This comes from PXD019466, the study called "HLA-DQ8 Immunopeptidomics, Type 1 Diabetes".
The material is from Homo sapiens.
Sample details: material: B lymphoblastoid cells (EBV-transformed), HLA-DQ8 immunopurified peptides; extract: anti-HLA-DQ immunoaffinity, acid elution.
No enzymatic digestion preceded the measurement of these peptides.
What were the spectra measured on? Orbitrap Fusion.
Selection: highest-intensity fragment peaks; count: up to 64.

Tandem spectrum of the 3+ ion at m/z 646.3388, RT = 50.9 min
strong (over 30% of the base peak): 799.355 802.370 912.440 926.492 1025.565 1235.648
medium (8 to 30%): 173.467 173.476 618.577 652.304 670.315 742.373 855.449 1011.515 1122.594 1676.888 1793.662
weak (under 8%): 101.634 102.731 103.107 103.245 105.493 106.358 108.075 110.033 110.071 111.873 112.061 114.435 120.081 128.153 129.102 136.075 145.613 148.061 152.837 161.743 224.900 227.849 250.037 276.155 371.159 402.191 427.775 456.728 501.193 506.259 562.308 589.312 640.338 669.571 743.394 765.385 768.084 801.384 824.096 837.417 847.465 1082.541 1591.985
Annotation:
148.061  y1 +E
276.155  y2 +K
670.315  y5 +EQH
799.355  y6 +E
912.440  y7 +I
456.728  y7^2+
1011.515  y8 +V
506.259  y8^2+
1082.541  y9 +A
847.465  y14^2+
501.193  b4
742.373  b6 +KL
855.449  b7 +L
926.492  b8 +A
1025.565  b9 +V
652.304  y5-18
589.312  y10-18^2+
1676.888  y14-17
640.338  precursor-18^3+
110.071  Imm-H
Proposed sequence: DQQEKLLAVIEEQHKE
Reliability: 0.99
Close rivals: none
Monoisotopic mass: 1935.9902 Da
Error: +2.3 ppm
Intensity explained: 49%
Bond coverage: 10 of 15
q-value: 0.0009
Source protein: Solute carrier family 38 member 10 (SLC38A10, Q9HBR0)
Taxon: Homo sapiens
Neutral mass: 1935.995 Da
Residues whose order the peaks leave open: D1-Q2, Q3-E4, K5-L6, E12-H14